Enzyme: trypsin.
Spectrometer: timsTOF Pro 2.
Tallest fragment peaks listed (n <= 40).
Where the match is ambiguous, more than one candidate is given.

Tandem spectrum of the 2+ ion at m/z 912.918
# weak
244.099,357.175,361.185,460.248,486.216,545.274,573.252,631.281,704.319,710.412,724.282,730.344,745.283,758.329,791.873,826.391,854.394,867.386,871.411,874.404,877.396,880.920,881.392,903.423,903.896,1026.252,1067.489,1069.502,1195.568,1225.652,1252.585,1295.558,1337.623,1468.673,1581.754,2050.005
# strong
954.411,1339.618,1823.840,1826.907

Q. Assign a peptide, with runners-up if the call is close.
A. NELESGQISYDEVGER
Est. probability: 99%

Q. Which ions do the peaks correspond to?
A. b3 357.175; y3 361.185; y4 460.248; b4 486.216; b5 573.252; y6 704.319; b7 758.329; b8-NH3 854.394; y7 867.386; b8 871.411; p-H2O(2+) 903.896; y8 954.411; y9 1067.489; y10 1195.568; y11 1252.585; y12 1339.618; y13 1468.673; y14 1581.754

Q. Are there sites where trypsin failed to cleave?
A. No.

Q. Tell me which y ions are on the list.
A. y3, y4, y6, y7, y8, y9, y10, y11, y12, y13 and y14.

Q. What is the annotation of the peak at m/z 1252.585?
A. The ion observed at m/z 1252.585 is y11. It represents the last 11 residues (GQISYDEVGER), charge 1+.

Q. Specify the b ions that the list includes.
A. b3, b4, b5, b7 and b8.